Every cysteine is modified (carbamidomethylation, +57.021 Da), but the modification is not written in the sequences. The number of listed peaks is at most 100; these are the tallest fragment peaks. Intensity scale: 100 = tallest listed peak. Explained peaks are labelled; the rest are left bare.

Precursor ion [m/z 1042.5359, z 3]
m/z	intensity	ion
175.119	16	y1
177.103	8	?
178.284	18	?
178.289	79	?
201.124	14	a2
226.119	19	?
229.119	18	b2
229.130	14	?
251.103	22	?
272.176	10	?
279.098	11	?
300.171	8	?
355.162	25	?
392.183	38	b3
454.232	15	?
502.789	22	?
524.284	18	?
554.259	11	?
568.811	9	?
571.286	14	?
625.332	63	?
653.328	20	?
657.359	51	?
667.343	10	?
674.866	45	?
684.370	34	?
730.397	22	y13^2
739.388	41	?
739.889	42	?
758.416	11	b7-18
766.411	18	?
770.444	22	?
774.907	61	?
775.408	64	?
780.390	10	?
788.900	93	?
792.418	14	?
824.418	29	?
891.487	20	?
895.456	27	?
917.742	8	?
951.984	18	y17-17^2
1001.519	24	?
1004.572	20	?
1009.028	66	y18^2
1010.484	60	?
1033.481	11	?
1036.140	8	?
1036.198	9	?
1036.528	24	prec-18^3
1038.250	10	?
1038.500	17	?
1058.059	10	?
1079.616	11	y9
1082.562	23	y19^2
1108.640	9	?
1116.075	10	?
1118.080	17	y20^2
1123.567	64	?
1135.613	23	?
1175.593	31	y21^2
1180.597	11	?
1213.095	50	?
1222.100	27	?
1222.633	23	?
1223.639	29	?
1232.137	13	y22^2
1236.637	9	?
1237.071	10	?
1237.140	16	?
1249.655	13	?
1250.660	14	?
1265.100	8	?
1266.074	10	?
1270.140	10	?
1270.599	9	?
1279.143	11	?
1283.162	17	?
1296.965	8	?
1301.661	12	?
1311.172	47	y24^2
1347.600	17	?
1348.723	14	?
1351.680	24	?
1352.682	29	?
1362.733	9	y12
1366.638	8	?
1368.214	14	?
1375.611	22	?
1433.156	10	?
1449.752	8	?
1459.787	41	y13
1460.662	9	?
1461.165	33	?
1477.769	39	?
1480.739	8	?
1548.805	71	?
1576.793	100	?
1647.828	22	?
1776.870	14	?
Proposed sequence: DIYIGTLDAFPAQNFPPADYIALGHIHR [probable, 90%]
Elemental formula: C146H213N37O40; Calculated mass: 3124.5771 Da; Precursor error: +2.8 ppm; Bond coverage: 12 of 27; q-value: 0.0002; Protein: Nuclease SbcCD subunit D (sbcD, P0AG77); Location: 198-225; Observed mass: 3124.586 Da

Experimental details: Sample source (organism): Escherichia coli. The sample: fraction: peptide SEC fraction 6. The peptides result from digestion with trypsin. Fragmentation by HCD; spectra measured on Orbitrap Fusion Lumos.